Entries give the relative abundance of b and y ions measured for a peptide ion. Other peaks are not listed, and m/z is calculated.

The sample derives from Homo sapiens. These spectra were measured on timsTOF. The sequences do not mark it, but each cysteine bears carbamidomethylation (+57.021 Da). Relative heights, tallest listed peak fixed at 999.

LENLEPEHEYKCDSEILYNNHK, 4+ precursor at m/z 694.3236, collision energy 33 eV
243.134	415	b(2)
357.177	430	b(3)
451.248	999	y(7)²⁺
675.321	280	y(5)
788.405	280	y(6)
872.878	222	b(14)²⁺
901.489	208	y(7)
1088.492	907	y(17)²⁺
1117.564	256	y(9)
1153.013	420	y(18)²⁺
1382.659	188	b(11)

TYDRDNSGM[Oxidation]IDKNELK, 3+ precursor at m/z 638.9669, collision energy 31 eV
426.678	999	b(7)²⁺
503.282	758	y(4)
631.377	288	y(5)
632.814	911	y(11)²⁺
746.404	135	y(6)
828.352	417	b(14)²⁺
859.488	194	y(7)
909.370	206	b(8)
1056.405	376	b(9)

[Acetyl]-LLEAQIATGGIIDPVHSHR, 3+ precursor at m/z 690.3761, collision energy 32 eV
269.186	421	b(2)
398.229	639	b(3)
469.266	299	b(4)
536.269	347	y(4)
565.807	870	y(10)²⁺
594.318	741	y(11)²⁺
597.324	421	b(5)
644.841	686	y(12)²⁺
680.360	999	y(13)²⁺
710.408	394	b(6)
732.390	605	y(6)
736.902	741	y(14)²⁺
800.931	496	y(15)²⁺
836.450	632	y(16)²⁺
847.417	809	y(7)
900.971	741	y(17)²⁺
957.513	707	y(18)²⁺
960.501	156	y(8)
996.536	605	b(10)
1109.620	367	b(11)
1130.607	469	y(10)
1288.676	333	y(12)

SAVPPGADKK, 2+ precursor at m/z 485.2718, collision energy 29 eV
258.145	150	b(3)
275.208	65	y(2)
355.198	54	b(4)
461.272	99	y(4)
509.272	74	b(6)
518.293	46	y(5)
615.346	127	y(6)
695.336	186	b(8)
712.399	999	y(7)
811.467	34	y(8)
823.431	77	b(9)

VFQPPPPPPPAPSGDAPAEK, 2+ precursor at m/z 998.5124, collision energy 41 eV
375.203	707	b(3)
472.255	971	b(4)
515.282	999	y(5)
569.308	283	b(5)
666.361	641	b(6)
763.414	490	b(7)
871.416	509	y(9)
942.453	311	y(10)
1222.662	481	b(12)
1330.664	320	y(14)
1524.769	584	y(16)

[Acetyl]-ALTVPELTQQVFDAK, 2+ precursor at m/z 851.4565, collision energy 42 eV
227.139	645	b(2)
328.187	760	b(3)
427.255	610	b(4)
480.245	742	y(4)
524.308	592	b(5)
707.372	310	y(6)
766.435	327	b(7)
835.431	637	y(7)
936.479	663	y(8)
995.541	371	b(9)
1049.563	248	y(9)
1123.599	699	b(10)
1178.605	902	y(10)
1275.658	999	y(11)
1369.736	345	b(12)
1374.726	442	y(12)
1475.774	619	y(13)

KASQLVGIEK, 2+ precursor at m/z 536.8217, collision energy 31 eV
276.155	352	y(2)
287.171	280	b(3)
389.239	392	y(3)
415.230	316	b(4)
446.261	363	y(4)
528.314	999	b(5)
545.329	212	y(5)
627.382	183	b(6)
658.413	226	y(6)
684.404	586	b(7)
786.472	237	y(7)
797.488	392	b(8)
873.504	737	y(8)
926.531	428	b(9)
944.541	474	y(9)

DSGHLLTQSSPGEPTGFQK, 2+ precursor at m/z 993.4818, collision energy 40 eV
397.147	708	b(4)
479.261	354	y(4)
510.231	999	b(5)
623.315	800	b(6)
677.362	283	y(6)
852.421	340	b(8)
939.453	305	b(9)
960.479	347	y(9)
1026.485	567	b(10)
1309.602	312	b(13)
1476.733	184	y(14)

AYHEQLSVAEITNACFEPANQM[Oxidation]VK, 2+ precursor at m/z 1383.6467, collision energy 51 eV
501.209	403	b(4)
521.275	394	y(4)
742.352	451	b(6)
803.408	999	y(7)
928.452	442	b(8)
932.451	519	y(8)
999.489	557	b(9)
1342.664	500	b(12)
1456.707	567	b(13)

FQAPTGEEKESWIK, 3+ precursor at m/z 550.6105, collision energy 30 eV
260.197	728	y(2)
276.134	438	b(2)
347.171	793	b(3)
446.276	644	y(3)
460.248	593	y(7)²⁺
524.769	670	y(8)²⁺
533.308	496	y(4)
553.280	496	y(9)²⁺
603.804	999	y(10)²⁺
652.330	851	y(11)²⁺
662.351	477	y(5)
687.849	664	y(12)²⁺
751.878	857	y(13)²⁺
790.446	483	y(6)
860.378	561	b(8)
919.488	374	y(7)
988.473	361	b(9)
1048.531	509	y(8)
1105.552	690	y(9)
1206.600	483	y(10)
1303.653	522	y(11)

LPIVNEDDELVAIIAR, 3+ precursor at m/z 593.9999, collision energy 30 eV
359.240	715	y(3)
423.297	611	b(4)
472.324	916	y(4)
537.340	389	b(5)
543.361	999	y(5)
642.430	444	y(6)
666.382	215	b(6)
755.514	208	y(7)
884.556	319	y(8)
896.436	673	b(8)
999.583	520	y(9)
1025.479	458	b(9)
1138.563	708	b(10)
1237.631	201	b(11)
1308.668	638	b(12)

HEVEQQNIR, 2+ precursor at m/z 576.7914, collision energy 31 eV
267.109	398	b(2)
288.203	484	y(2)
366.177	282	b(3)
623.278	631	b(5)
658.363	270	y(5)
787.406	638	y(6)
886.474	650	y(7)
978.464	276	b(8)
1015.517	999	y(8)

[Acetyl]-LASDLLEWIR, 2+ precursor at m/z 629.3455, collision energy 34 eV
288.203	489	y(2)
429.198	660	b(4)
474.282	430	y(3)
542.282	213	b(5)
603.325	999	y(4)
655.366	284	b(6)
716.409	681	y(5)
784.409	351	b(7)
829.493	627	y(6)
944.520	297	y(7)
970.488	251	b(8)
1031.552	702	y(8)
1102.589	372	y(9)

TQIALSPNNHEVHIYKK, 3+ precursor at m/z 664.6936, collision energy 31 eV
230.114	478	b(2)
343.198	588	b(3)
551.355	463	y(4)
689.865	948	y(11)²⁺
733.381	624	y(12)²⁺
787.482	735	y(6)
789.923	676	y(13)²⁺
825.442	617	y(14)²⁺
825.446	757	b(8)
881.984	999	y(15)²⁺